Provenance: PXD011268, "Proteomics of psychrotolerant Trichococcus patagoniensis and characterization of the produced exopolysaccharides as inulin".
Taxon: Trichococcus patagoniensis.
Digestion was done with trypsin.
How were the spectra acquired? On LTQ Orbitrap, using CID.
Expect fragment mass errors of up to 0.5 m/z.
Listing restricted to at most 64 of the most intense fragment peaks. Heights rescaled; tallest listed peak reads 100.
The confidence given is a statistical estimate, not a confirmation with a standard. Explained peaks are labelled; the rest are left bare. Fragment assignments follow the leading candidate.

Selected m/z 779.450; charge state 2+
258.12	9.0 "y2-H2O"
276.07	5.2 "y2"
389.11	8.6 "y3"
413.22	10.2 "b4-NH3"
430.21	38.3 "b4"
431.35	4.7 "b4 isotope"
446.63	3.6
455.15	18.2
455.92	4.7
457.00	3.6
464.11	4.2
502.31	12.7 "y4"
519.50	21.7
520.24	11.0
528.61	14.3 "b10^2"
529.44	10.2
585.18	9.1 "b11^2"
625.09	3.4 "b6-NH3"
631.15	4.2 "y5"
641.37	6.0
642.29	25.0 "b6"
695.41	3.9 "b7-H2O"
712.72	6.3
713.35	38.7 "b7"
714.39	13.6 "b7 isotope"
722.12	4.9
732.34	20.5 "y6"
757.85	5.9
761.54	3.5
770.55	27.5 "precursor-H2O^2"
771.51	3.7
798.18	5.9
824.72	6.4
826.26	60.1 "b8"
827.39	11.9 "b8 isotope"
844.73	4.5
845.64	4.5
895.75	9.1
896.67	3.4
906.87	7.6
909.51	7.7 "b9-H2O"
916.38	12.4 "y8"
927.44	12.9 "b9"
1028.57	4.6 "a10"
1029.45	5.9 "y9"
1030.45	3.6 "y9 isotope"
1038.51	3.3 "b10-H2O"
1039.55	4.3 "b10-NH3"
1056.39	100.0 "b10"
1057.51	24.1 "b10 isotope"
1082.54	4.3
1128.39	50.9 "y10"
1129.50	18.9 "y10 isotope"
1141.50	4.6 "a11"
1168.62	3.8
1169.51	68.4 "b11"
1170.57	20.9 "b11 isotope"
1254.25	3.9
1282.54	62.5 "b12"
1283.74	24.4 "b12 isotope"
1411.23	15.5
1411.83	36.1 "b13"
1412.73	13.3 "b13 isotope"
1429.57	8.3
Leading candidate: RASDVLAITEILEK (0.99)
Modifications: none
Calculated mass: 1556.8774 Da
Share of listed intensity explained: 81%
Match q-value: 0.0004